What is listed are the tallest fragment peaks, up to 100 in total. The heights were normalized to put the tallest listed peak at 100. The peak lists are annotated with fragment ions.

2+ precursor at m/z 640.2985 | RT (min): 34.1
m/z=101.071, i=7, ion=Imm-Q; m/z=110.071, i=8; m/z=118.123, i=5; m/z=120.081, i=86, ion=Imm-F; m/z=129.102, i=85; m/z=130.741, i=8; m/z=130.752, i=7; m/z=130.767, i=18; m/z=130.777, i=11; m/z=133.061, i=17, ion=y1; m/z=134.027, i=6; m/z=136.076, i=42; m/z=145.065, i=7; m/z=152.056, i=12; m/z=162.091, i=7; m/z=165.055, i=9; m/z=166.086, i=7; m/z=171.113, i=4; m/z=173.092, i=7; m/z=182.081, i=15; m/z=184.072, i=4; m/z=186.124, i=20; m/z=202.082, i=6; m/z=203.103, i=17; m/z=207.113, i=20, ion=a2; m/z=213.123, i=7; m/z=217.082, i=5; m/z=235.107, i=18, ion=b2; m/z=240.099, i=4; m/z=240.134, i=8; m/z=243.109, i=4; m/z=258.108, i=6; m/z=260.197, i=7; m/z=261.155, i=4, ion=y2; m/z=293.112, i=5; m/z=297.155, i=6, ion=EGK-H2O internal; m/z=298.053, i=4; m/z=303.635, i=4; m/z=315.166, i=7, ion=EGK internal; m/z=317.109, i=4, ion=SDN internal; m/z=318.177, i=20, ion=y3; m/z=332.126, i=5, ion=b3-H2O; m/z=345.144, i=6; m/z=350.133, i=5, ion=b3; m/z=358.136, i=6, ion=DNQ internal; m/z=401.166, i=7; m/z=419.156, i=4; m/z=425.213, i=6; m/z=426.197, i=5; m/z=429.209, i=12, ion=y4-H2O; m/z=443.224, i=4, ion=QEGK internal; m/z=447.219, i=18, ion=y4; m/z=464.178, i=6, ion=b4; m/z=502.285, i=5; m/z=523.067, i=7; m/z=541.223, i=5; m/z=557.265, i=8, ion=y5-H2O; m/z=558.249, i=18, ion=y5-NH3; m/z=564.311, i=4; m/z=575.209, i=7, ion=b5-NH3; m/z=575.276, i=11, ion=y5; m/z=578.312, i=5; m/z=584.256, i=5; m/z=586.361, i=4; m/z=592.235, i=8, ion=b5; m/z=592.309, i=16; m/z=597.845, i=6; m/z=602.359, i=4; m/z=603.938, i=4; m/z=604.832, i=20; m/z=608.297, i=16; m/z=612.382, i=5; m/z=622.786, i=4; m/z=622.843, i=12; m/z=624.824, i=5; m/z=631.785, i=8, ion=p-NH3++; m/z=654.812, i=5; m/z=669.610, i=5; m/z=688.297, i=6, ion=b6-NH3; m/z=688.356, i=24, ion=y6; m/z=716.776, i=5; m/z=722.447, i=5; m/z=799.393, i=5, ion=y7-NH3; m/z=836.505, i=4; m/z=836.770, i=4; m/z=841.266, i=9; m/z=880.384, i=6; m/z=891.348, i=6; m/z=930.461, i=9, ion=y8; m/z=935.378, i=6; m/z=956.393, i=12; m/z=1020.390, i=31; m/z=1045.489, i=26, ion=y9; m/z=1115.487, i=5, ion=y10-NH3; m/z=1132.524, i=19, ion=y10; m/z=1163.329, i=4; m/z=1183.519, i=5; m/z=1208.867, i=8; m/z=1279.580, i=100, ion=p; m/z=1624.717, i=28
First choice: FSDNQLQEGKN, very high
Modifications: none
Theoretical neutral mass: 1278.5840 Da
Bonds covered: 10 of 10
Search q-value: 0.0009
Protein match: Transgelin-2 (TAGLN2, P37802)
Position in protein: 162-172
Species: Homo sapiens
Neutral mass: 1278.582 Da

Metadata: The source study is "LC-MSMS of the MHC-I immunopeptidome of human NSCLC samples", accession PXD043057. The material is from Homo sapiens. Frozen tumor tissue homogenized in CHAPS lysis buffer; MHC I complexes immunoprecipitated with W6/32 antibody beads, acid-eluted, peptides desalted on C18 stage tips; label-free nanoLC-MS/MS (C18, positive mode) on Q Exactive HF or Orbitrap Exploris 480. Sample conditions: material: lung tumor tissue; clinical group: non-small cell lung carcinoma; extract: MHC class I immunoprecipitation (W6/32), eluted peptides. Data were acquired on peptides that had not been treated with a protease.